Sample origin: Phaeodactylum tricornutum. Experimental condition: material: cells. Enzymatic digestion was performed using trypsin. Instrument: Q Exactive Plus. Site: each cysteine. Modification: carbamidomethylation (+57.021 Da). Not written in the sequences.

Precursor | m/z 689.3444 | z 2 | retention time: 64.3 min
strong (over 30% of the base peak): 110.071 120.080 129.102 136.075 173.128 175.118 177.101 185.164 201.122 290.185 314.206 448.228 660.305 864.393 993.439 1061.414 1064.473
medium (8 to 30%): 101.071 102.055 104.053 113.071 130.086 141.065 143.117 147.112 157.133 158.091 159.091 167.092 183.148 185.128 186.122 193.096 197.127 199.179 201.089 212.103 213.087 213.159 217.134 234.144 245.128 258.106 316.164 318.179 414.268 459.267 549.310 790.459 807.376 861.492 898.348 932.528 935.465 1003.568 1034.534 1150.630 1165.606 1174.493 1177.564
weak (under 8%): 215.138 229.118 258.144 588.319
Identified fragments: y(1) (175.12), y(3) (448.23), y(5) (660.31), y(6) (807.38), y(7) (864.39), y(8) (993.44), y(9) (1064.47), y(10) (1177.56), b(2) (201.12), b(3) (314.21), y(1)-NH3 (158.09), a(2) (173.13), int LA-CO (157.13), int LA (185.13), int PD (213.09), int FP-CO (217.13), int FP (245.13), int AEG (258.11), imm E (102.06), imm F (120.08), imm W (159.09)
Putative peptide: SLLAEGFPDWSR (0.99)
Modified residues: none
Formula: C63H92N16O19
Calculated mass: 1376.6725 Da
Precursor error: +1.3 ppm
Explained intensity: 49%
Source protein: Imitation switch isoform 1, alias nucleosome remodeling factor 140 kDa subunit (NURF-140, B7G2T7)
Protein positions: 805-816
Residues the ladder does not order: S1-L2, P8-D9, W10-S11